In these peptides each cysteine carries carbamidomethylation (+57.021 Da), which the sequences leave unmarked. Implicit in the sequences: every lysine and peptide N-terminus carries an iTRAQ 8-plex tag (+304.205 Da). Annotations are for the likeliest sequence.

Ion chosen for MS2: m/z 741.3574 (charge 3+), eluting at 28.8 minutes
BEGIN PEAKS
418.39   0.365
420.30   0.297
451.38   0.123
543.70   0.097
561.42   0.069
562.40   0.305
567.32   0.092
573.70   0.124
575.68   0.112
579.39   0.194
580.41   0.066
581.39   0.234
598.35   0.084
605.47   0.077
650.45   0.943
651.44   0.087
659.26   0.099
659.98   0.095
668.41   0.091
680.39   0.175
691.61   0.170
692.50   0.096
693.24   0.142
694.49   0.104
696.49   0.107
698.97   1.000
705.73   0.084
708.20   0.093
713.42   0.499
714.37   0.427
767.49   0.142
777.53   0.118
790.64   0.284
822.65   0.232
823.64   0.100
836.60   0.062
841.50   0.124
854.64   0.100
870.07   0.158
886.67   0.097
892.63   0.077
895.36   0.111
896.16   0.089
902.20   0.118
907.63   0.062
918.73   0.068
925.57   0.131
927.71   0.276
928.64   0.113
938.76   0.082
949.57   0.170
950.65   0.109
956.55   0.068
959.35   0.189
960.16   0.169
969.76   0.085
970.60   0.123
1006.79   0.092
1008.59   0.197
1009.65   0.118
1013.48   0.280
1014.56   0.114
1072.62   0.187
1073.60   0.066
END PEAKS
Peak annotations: y1+ = 451.38, y2+ = 579.39, y3+ = 694.49, y4+ = 841.50, y5+ = 956.55, y6+ = 1013.48, y13++ = 902.20, b1+ = 420.30, b2+ = 567.32, b3+ = 668.41, b4+ = 767.49, b6+ = 925.57, b7+ = 1072.62, b8++ = 605.47, b10++ = 691.61, b12++ = 822.65, b13++ = 886.67, y2-H2O+ = 561.42, y2-NH3+ = 562.40, b3-H2O+ = 650.45, b5-H2O+ = 836.60, b6-H2O+ = 907.63, y2+ 13C = 580.41, b3-H2O+ 13C = 651.44, y6+ 13C = 1014.56, b7+ 13C = 1073.60
Proposed sequence: DFTVSAM(ox)HGDM(ox)DQK, probability 0.99
Calculated monoisotopic mass: 2221.0605 Da; Cleavages seen: 12 of 13; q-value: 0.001; Residues the ladder does not order: S5-A6

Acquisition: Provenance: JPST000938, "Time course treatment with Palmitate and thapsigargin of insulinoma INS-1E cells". The sample was prepared from Rattus rattus. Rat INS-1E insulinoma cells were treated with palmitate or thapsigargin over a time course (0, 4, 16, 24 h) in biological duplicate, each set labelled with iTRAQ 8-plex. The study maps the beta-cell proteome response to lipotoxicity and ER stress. The sample: material: INS-1E insulinoma cells; strain: INS-1E. Digestion was done with trypsin. Setup: LTQ Orbitrap Velos, CID. Fragments were measured at unit resolution, so match them within 0.5 m/z.